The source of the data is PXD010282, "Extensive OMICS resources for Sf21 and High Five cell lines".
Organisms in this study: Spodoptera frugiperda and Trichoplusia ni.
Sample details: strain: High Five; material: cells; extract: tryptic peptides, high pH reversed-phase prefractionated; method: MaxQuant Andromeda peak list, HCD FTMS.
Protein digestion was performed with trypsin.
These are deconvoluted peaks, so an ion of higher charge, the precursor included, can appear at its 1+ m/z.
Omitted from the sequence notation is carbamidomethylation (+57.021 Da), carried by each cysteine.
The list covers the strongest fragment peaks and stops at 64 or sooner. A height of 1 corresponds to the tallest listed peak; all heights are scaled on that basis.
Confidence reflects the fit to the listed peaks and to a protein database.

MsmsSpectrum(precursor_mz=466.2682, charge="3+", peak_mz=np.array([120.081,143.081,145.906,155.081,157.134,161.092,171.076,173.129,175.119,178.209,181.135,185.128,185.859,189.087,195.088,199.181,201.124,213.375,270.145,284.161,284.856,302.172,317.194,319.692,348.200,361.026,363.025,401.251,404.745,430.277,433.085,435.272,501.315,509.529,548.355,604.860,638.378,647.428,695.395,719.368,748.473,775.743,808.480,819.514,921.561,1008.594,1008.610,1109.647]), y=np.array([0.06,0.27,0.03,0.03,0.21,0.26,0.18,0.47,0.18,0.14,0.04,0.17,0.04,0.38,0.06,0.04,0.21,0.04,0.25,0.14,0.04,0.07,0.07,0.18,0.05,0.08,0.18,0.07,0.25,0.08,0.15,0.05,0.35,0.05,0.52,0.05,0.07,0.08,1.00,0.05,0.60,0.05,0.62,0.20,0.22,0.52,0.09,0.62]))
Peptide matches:
1) STVTSLLGHALAAR 0.99
Molecular formula: C60H105N19O19
Precursor error: -0.5 ppm
Intensity explained: 73%
Bonds covered: 11 of 13
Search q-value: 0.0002
Protein: Cytosolic Fe-S cluster assembly factor NUBP1 homolog (LOC113498104, A0A7E5VZS9)
Protein positions: 73-86
Protein's organism: Trichoplusia ni
Neutral mass: 1395.783 Da
Residues whose order the peaks leave open: S1-T2
Fragment ions:
internal-AA	143.081
internal-AL-CO	157.134
a2	161.092
b2-H2O	171.076
internal-TV-CO	173.129
y1	175.119
internal-AL	185.128
b2	189.087
internal-GH	195.088
internal-TV	201.124
b3-H2O	270.145
internal-TVT-H2O	284.161
internal-TVT	302.172
y3	317.194
y6++	319.692
y7++	348.200
y8++	404.745
y4	430.277
y5	501.315
y12++	604.860
y6	638.378
y7	695.395
y8	808.480
y9	921.561
y10	1008.594
y11	1109.647